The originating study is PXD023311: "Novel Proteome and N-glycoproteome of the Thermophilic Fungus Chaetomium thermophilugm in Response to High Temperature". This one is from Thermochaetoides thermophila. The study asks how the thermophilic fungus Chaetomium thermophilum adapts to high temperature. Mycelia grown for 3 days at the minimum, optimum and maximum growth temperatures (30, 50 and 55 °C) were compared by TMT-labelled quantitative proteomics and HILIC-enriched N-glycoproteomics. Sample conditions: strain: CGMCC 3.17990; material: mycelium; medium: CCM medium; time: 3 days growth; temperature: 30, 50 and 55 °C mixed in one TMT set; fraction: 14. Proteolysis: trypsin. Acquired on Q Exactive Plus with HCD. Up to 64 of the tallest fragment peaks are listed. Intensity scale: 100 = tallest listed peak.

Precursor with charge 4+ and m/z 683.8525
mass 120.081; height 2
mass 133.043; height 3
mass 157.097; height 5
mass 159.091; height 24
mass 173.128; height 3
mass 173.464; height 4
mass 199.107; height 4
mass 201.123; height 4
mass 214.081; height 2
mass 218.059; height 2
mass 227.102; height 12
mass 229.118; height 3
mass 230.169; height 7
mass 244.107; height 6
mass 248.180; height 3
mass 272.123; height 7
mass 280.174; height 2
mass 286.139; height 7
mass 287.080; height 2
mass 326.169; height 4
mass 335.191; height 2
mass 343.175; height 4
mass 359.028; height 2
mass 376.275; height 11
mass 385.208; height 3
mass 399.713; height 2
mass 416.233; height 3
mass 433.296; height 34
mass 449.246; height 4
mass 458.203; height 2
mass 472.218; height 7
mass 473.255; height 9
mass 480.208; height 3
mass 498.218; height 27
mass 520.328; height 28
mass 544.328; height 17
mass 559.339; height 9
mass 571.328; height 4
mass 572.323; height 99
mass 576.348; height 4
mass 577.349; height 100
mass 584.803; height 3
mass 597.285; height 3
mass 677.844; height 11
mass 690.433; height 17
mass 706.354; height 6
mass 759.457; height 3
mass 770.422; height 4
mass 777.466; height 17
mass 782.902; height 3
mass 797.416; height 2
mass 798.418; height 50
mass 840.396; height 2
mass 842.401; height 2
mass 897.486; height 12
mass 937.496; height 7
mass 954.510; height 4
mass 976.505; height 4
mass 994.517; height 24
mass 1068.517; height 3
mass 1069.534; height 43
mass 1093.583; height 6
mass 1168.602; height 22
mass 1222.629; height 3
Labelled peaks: y1 +K(tmt) = 376.28, y2 +G = 433.30, y3 +S = 520.33, y4 +G = 577.35, y5 +L = 690.43, y6 +S = 777.47, y7 +C(cam) = 937.50, y8 +G = 994.52, y9 +V = 1093.58, y10 +E = 1222.63, y13++ +WGV = 782.90, b2 +(tmt)-GE = 416.23, b3 +G = 473.26, b4 +V = 572.32, b6 +PE = 798.42, b7 +V = 897.49, b8 +G = 954.51, b9 +D = 1069.53, b10 +V = 1168.60, y4-H2O = 559.34, y4-H2O++ = 280.17, y6-H2O = 759.46, y8-H2O = 976.51, a4 = 544.33, a6 = 770.42, internal GV = 157.10, internal SL-CO = 173.13, internal PE-CO = 199.11, internal SL = 201.12, internal GC(cam) = 218.06, internal PE = 227.10, internal EV = 229.12, internal WG = 244.11, internal VGD = 272.12, internal EGV = 286.14, internal VPE = 326.17, internal VWG = 343.18, internal GVEV = 385.21, internal GDVW = 458.20, internal WGVE = 472.22, internal PEVGD = 498.22, internal PEVGDV = 597.29, Imm-C(cam) = 133.04, Imm-W = 159.09, whole tag = 230.17
First choice: (tmt)-GEGVPEVGDVWGVEVGC(cam)SLGSGK(tmt)
Assignment confidence: 0.99
Other possibilities: none
Calculated monoisotopic mass: 2731.3893 Da
Matched intensity: 91%
Backbone bonds with an ion: 18 of 22
From protein: Putative curved DNA-binding protein (CTHT_0023380, G0S4S7)
Precursor neutral mass: 2731.381 Da
Order not fixed by the main ion series: G1-E2, P5-E6, W11-V13